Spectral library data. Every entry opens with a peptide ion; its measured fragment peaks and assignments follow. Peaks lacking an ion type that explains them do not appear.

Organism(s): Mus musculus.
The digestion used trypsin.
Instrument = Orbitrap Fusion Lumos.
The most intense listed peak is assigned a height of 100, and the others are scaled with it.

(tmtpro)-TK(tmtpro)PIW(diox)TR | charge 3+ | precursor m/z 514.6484
112.0868	5	immonium R-17
158.0922	9	y1-17
175.1187	32	y1
259.1397	6	y2-17
276.1662	8	y2
305.2140	14	cleaved tag
378.2668	2	a1
406.2617	12	b1
429.2122	7	int. PIW(diox)
477.2085	100	y3-17
494.2356	4	y3
687.3456	10	y5-17
704.3714	38	y5
810.5690	6	a2
838.5637	39	b2
1020.7057	14	a4
1048.6993	18	b4
1136.6733	7	y6
1266.7676	11	b5
Match probability: 90%

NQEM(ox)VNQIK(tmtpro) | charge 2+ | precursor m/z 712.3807
226.0812	21	b2-17
243.1078	41	b2
258.1081	3	int. QE
259.0740	11	int. EM(ox)-18
277.0844	14	int. EM(ox)
305.2136	13	cleaved tag
342.1765	3	int. VNQ
354.1395	3	b3-18
355.1231	10	b3-17
372.1498	18	b3
451.3186	100	y1
455.1847	3	b4-64
502.1578	7	b4-17
519.1852	12	b4
564.4028	42	y2
674.4511	3	y3-18
675.4356	8	y3-17
692.4606	12	y3
789.4754	9	y4-17
806.5025	27	y4
905.5729	8	y5
988.6065	4	y6-64
Match probability: 99%

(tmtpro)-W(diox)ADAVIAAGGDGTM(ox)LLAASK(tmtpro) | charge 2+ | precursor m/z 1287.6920
451.3188	41	y1
523.2855	22	b1
538.3515	58	y2
609.3873	56	y3
680.4260	49	y4
709.3478	100	b3
780.3859	71	b4
793.5085	30	y5
851.4528	35	a5
879.4542	90	b5
992.5375	76	b6
1063.5725	60	b7
1134.6144	24	b8
Match probability: 90%